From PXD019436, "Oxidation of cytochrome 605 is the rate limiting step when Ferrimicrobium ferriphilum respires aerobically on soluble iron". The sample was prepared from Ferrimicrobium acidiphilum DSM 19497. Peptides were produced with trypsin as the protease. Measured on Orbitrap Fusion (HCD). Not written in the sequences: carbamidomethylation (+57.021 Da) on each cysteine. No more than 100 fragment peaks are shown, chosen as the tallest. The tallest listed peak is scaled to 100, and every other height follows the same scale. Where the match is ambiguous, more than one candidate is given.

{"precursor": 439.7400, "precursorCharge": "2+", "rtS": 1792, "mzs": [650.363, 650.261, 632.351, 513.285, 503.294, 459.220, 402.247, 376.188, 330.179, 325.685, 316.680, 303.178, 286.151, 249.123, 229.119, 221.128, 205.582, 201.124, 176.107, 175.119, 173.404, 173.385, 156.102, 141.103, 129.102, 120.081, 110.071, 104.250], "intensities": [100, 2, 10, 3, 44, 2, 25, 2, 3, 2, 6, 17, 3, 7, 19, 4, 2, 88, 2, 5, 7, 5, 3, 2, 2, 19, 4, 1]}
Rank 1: DIFTVGAR [99%]
PTMs: none; Theoretical neutral mass: 877.4658 Da; Precursor mass error: -0.4 ppm; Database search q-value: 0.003; Residues whose order the peaks leave open: D1-I2, G6-A7
Assignments: 650.363 is y6 | 201.124 is a2 | 503.294 is y5 | 402.247 is y4 | 120.081 is Imm-F | 229.119 is b2 | 303.178 is y3 | 632.351 is y6-H2O | 249.123 is internal-FT | 316.680 is y6-H2O^2 | 175.119 is y1 | 221.128 is internal-FT-CO | 286.151 is y3-NH3 | 376.188 is b3 | 459.220 is b4-H2O | 325.685 is y6^2